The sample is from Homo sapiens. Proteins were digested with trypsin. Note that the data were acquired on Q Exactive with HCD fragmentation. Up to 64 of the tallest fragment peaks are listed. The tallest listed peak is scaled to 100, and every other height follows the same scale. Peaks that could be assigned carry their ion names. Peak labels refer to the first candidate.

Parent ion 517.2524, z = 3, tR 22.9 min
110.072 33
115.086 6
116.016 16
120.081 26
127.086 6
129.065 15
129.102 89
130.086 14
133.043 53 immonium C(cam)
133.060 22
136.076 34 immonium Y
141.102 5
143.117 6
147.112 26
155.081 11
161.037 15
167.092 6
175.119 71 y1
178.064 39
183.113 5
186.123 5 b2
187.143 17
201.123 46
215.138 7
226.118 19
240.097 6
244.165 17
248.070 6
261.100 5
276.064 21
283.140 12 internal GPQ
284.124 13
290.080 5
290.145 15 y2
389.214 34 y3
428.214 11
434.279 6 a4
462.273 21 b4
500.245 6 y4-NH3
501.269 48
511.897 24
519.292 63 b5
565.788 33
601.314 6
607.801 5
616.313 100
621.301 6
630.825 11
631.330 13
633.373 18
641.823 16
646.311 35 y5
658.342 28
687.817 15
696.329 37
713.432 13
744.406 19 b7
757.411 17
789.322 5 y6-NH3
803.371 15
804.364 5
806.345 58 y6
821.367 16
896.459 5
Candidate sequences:
  KGYLGPQC(+57.02)EQVDR	very strong
Mods: carbamidomethylation on C8 | Precursor error: -0.1 ppm | Bond coverage: 8 of 12 | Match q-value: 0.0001 | Protein: Hedgehog-interacting protein (HHIP, Q96QV1) | Position in protein: 659-671 | Protein's organism: Homo sapiens | Residues whose order the peaks leave open: K1-G2, Y3-L4, P6-Q7, E9-Q10